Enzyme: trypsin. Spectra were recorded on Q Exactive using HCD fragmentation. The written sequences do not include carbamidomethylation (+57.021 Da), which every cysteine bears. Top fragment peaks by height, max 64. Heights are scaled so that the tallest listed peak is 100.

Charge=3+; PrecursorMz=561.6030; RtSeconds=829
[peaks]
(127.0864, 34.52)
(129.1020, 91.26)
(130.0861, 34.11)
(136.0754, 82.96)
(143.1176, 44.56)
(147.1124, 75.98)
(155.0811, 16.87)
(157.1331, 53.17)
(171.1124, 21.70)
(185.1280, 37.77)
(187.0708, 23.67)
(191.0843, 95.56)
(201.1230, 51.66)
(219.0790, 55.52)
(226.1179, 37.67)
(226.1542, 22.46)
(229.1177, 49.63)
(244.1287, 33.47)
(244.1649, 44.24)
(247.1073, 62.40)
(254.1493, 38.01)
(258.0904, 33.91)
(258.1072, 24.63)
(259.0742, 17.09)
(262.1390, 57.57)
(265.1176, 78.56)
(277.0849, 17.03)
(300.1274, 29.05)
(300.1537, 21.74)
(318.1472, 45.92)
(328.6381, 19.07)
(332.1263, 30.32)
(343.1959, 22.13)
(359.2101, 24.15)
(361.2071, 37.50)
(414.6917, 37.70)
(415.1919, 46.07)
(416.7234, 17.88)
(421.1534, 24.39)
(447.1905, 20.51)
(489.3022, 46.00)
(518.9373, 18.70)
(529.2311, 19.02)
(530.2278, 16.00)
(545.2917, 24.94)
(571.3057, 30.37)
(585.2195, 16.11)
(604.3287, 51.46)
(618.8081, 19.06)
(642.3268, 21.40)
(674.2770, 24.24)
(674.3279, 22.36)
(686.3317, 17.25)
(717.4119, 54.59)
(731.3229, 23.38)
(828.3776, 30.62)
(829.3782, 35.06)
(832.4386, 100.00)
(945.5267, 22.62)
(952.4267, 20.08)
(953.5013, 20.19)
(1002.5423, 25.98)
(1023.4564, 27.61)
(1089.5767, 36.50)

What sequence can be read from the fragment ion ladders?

A neutral mass of 1681.787 Da follows from the precursor at m/z 561.6030 with charge 3+.

y-ion series, C-terminus onward, starting at 19.018 (water plus a proton):
y1 147.1124: +128.0946 = K
y2 262.1390: +115.0266 = D
y3 361.2071: +99.0681 = V
y4 489.3022: +128.0951 = K
y5 604.3287: +115.0265 = D
y6 717.4119: +113.0832 = L/I
y7 832.4386: +115.0267 = D
y8 945.5267: +113.0881 = L/I
y9 1002.5423: +57.0156 = G
y10 1089.5767: +87.0344 = S
How far from the last y ion to MH+? 593.22 = unidentified residues

Start at 1.007 (a proton) and follow the b series from the N-terminus:
b2 219.0790: +218.0717 = a mass that would fit A + M(+15.99), or M + S
b3 318.1472: +99.0682 = V
b4 447.1905: +129.0433 = E

b 447.1905 plus y 1089.5767 differs from the neutral mass plus two protons by 147.03 = M(+15.99)

Together the steps give <218.0717>VEM(ox)SGLDLDKVDK, with each open stretch written as its mass. L = Leu or Ile.

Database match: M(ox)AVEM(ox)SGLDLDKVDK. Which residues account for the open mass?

The gap of 218.0717 is M(ox)A, calculated 218.073.
Calculated mass 1681.790 Da; observed 1681.787 Da.

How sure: 99%
Fragment annotation:
mz,ion
147.1124,y1
262.1390,y2
361.2071,y3
489.3022,y4
604.3287,y5
717.4119,y6
359.2101,y6 2+
832.4386,y7
416.7234,y7 2+
945.5267,y8
1002.5423,y9
1089.5767,y10
545.2917,y10 2+
618.8081,y11 2+
219.0790,b2
318.1472,b3
447.1905,b4
129.1020,y1-H2O
130.0861,y1-NH3
244.1287,y2-H2O
343.1959,y3-H2O
674.3279,y12-H2O 2+
155.0811,b2-CH4SO
254.1493,b3-CH4SO
530.2278,b5-CH4SO
674.2770,b7-CH4SO
191.0843,a2
300.1537,AVE internal